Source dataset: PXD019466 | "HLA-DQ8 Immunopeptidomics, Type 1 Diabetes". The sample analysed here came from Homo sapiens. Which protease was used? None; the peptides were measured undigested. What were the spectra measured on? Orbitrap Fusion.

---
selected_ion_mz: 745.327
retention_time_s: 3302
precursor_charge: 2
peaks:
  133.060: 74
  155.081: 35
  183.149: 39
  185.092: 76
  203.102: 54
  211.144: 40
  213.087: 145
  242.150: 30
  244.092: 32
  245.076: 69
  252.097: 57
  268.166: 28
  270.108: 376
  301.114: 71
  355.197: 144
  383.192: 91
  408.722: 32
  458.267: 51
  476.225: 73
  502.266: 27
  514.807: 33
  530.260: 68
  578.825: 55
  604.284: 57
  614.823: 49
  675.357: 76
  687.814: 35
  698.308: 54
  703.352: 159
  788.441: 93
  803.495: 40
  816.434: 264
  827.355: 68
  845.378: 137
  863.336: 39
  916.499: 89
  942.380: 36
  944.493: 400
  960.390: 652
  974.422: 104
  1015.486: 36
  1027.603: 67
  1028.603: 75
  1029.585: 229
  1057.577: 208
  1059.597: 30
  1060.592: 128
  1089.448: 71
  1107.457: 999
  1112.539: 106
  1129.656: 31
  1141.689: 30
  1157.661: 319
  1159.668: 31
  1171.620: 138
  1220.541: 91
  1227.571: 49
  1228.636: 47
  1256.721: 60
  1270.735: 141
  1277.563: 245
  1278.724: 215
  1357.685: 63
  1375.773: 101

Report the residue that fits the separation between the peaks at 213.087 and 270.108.
Difference 57.021, in line with glycine (G) (residue mass 57.021).

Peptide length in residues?
Peptide length = 13 residues.

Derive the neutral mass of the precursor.
The m/z less the proton mass (1.00728), all multiplied by 2, is 1488.639 Da.

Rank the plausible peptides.
DPGIFPRAEEDED
Confidence: confident

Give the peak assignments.
y7 = 863.34 | y8 = 960.39 | y9 = 1107.46 | y10 = 1220.54 | y11 = 1277.56 | y12(2+) = 687.81 | b2 = 213.09 | b3 = 270.11 | b4 = 383.19 | b5 = 530.26 | b10 = 1112.54 | b11 = 1227.57 | y2-H2O = 245.08 | y8-H2O = 942.38 | y9-H2O = 1089.45 | b3-H2O = 252.10 | a2 = 185.09 | a4 = 355.20 | a5 = 502.27 | internal PG = 155.08 | internal PGI = 268.17 | internal PRAEED = 698.31

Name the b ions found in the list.
b2, b3, b4, b5, b10 and b11.

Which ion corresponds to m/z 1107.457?
m/z 1107.457 is identified as y9, representing the last 9 residues (FPRAEEDED), charge 1+.

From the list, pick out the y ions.
y7, y8, y9, y10, y11 and y12.

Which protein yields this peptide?
Palmitoyltransferase ZDHHC5 (ZDHHC5, Q9C0B5), residues 69 to 81.